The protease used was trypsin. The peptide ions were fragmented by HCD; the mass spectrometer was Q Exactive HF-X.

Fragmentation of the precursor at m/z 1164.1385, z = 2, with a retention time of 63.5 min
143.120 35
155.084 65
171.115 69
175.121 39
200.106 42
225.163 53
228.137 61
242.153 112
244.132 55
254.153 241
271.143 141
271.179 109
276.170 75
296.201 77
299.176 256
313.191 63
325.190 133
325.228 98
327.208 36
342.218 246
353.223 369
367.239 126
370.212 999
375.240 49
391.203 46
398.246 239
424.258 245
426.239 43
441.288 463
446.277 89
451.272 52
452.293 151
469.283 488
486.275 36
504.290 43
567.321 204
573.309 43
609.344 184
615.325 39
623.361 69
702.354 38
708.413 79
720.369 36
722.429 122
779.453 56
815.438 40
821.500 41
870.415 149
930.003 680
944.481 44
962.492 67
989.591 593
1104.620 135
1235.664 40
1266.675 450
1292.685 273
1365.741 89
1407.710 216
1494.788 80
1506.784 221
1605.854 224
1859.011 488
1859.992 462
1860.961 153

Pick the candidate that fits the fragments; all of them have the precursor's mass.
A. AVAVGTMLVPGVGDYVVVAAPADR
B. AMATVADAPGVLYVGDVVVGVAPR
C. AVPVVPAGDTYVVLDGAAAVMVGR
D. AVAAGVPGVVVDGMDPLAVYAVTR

The answer is D, AVAAGVPGVVVDGMDPLAVYAVTR.

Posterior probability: 99%
Ion assignments: 175.121 -> y1, 276.170 -> y2, 375.240 -> y3, 446.277 -> y4, 609.344 -> y5, 708.413 -> y6, 779.453 -> y7, 989.591 -> y9, 1104.620 -> y10, 1235.664 -> y11, 1292.685 -> y12, 1407.710 -> y13, 1506.784 -> y14, 1605.854 -> y15, 1859.011 -> y18, 930.003 -> y18++, 171.115 -> b2, 242.153 -> b3, 313.191 -> b4, 370.212 -> b5, 469.283 -> b6, 623.361 -> b8, 722.429 -> b9, 821.500 -> b10, 451.272 -> b6-H2O, 143.120 -> a2, 342.218 -> a5, 441.288 -> a6, 155.084 -> internal PG, 200.106 -> internal AAG, 228.137 -> internal AGV, 254.153 -> internal GVP, 299.176 -> internal VAAG, 325.190 -> internal AGVP, 353.223 -> internal VPGV, 452.293 -> internal PGVVV, 567.321 -> internal PGVVVD